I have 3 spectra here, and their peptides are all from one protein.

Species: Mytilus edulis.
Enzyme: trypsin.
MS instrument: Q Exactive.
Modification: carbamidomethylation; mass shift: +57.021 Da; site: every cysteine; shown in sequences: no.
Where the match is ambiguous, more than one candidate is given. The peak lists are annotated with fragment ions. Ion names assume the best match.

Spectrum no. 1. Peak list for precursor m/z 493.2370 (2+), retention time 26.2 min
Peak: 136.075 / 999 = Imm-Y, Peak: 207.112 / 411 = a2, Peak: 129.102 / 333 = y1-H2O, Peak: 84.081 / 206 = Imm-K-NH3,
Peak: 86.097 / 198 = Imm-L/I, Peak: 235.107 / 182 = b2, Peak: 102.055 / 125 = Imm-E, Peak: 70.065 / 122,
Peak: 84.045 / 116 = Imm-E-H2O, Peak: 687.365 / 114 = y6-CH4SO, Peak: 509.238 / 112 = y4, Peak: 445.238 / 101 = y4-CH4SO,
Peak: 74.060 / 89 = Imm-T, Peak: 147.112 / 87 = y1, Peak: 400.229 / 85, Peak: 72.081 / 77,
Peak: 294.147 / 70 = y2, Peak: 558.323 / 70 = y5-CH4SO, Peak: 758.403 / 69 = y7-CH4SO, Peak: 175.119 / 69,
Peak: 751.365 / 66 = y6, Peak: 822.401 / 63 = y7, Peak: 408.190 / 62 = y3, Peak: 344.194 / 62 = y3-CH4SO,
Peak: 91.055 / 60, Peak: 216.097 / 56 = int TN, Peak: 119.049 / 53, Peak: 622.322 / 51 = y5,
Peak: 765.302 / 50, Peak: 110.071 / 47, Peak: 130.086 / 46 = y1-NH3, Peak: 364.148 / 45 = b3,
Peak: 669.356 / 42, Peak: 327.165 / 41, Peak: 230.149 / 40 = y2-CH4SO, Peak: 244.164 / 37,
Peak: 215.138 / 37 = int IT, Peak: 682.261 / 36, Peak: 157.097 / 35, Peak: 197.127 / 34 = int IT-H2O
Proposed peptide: YAEITNM[Oxidation]K (confident)

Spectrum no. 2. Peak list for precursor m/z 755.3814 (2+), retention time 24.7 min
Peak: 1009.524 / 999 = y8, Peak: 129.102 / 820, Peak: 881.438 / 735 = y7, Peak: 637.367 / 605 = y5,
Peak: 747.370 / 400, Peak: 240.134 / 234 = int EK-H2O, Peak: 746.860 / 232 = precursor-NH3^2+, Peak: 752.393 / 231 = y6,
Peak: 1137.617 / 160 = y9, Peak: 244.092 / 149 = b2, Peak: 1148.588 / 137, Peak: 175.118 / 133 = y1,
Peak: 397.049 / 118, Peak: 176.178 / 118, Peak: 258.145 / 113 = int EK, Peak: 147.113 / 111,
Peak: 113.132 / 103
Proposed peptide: NEEKKEDIVYSR (confident)

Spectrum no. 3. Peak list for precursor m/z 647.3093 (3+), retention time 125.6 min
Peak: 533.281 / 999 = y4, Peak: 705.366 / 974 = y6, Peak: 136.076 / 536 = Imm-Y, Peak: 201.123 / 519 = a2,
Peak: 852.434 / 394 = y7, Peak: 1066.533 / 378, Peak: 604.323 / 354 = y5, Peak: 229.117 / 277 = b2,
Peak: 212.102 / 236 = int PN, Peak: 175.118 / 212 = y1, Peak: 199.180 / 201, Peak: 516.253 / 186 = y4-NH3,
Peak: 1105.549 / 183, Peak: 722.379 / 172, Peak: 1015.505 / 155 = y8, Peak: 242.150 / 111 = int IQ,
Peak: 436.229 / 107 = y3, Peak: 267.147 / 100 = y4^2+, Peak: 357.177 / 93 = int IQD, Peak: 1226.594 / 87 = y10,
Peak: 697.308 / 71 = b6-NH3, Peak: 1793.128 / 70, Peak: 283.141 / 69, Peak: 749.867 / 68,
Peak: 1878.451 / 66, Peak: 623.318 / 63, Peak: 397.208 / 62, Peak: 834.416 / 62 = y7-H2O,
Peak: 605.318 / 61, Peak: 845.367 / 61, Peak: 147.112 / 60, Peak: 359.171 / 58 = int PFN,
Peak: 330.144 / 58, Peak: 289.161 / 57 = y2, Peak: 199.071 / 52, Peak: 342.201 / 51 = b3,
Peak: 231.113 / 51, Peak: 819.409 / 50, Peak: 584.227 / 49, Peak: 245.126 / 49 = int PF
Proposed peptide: DIIQDEPNYFTAPFNR (confident)

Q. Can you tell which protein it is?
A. Anoctamin (MEDL_32755, A0A8S3SME7).

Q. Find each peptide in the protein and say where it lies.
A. YAEITNMK (198-205), DIIQDEPNYFTAPFNR (237-252), NEEKKEDIVYSR (641-652).

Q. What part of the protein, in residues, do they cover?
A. 4% of the protein: 36 of 892 residues.